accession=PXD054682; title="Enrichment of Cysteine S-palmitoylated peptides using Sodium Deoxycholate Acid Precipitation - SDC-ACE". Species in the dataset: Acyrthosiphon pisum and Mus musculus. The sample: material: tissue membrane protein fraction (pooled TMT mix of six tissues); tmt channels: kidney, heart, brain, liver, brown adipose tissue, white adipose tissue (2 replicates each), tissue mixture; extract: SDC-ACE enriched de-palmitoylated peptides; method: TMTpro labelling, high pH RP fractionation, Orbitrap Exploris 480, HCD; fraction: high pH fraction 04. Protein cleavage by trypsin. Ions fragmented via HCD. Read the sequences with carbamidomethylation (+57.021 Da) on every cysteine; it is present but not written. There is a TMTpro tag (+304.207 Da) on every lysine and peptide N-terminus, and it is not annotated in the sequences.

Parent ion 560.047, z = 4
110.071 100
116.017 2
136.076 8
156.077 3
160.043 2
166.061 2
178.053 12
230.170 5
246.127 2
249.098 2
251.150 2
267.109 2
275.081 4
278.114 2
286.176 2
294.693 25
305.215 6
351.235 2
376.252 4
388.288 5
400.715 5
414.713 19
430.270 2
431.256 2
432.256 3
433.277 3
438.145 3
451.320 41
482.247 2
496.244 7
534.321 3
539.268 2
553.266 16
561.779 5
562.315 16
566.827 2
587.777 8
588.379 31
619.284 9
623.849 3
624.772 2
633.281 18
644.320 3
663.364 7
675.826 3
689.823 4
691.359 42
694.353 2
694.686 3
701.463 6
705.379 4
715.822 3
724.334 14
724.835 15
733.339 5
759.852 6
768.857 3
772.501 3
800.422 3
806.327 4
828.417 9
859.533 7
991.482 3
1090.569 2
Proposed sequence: AGEEHYNCISALHK (99%)
Modifications: only the fixed ones | Elemental formula: C85[13C]14H155N23[15N]4O29S | Theoretical neutral mass: 2236.1556 Da | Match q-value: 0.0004 | Source protein: ATPase WRNIP1 (Wrnip1, Q91XU0) | Residues whose order the peaks leave open: none
Fragment assignments: 110.07 = H immonium | 691.36 = b4 | 451.32 = y1 | 588.38 = y2 | 294.69 = y2++ | 414.71 = b5++ | 633.28 = b8++ | 562.32 = b3 | 553.27 = b7++ | 724.84 = b10-H2O++ M+1 | 724.33 = b10-H2O++ | 828.42 = b5 | 136.08 = Y immonium | 663.36 = a4 | 859.53 = y5 | 496.24 = b6++ | 759.85 = b11-H2O++ | 701.46 = y3 | 305.22 = whole tag | 733.34 = b10++ | 689.82 = b9++ | 275.08 = NC internal | 376.25 = b1 | 705.38 = y9++ | 534.32 = a3 | 623.85 = y8++ | 772.50 = y4 | 433.28 = b2 | 768.86 = b11++ | 991.48 = b6 | 438.15 = YNC internal | 800.42 = a5 | 430.27 = y5++ | 286.18 = y2-NH3++ | 351.24 = y3++ | 267.11 = EH internal | 278.11 = YN internal | 249.10 = EH-H2O internal | 566.83 = y7++ | 624.77 = b8-NH3++ | 251.15 = LH internal